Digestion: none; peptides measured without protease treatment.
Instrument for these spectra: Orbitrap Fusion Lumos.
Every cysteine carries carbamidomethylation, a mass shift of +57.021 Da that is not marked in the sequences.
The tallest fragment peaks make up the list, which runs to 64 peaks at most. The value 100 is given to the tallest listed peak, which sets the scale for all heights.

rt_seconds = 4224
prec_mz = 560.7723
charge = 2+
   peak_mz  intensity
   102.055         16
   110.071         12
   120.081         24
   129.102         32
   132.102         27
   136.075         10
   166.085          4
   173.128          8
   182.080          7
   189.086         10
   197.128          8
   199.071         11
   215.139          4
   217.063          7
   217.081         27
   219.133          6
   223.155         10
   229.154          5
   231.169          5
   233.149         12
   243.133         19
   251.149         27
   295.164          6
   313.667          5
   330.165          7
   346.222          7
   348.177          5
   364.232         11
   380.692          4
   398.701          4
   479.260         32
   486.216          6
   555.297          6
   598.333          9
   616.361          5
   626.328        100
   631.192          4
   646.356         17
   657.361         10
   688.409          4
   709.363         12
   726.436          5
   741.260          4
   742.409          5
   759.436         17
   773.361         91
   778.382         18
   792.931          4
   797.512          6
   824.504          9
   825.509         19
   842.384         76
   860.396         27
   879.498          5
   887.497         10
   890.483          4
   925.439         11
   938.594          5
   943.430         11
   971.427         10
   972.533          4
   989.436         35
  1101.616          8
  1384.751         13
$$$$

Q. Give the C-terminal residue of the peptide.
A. It is leucine or isoleucine (L/I).

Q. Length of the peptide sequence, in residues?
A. Residue count: 9.

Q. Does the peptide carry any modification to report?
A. Yes. Modification(s): oxidation on M6.

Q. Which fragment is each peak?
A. 132.10 (y1), 348.18 (y3), 251.15 (b2), 364.23 (b3), 479.26 (b4), 626.33 (b5), 313.67 (b5²⁺), 773.36 (b6), 860.40 (b7), 989.44 (b8), 243.13 (y2-H2O), 330.17 (y3-H2O), 346.22 (b3-H2O), 709.36 (b6-CH4SO), 842.38 (b7-H2O), 925.44 (b8-CH4SO), 971.43 (b8-H2O), 486.22 (b8-H2O²⁺), 223.16 (a2), 598.33 (a5), 189.09 (internal SE-CO), 199.07 (internal SE-H2O), 217.08 (internal SE), 102.06 (imm(E)), 110.07 (imm(H)), 120.08 (imm(F))

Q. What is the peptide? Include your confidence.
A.
#1 HLIDFM(+15.99)SEI (confidence 99%)

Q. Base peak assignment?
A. Ion b5 is the peak at m/z 626.328: the first 5 residues (HLIDF), charge 1+.

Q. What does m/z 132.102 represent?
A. m/z 132.102 is due to y1, that is, the last residue (I), charge 1+.

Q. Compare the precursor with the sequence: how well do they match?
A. The m/z should be 560.7708 in theory, so the error is +2.7 ppm.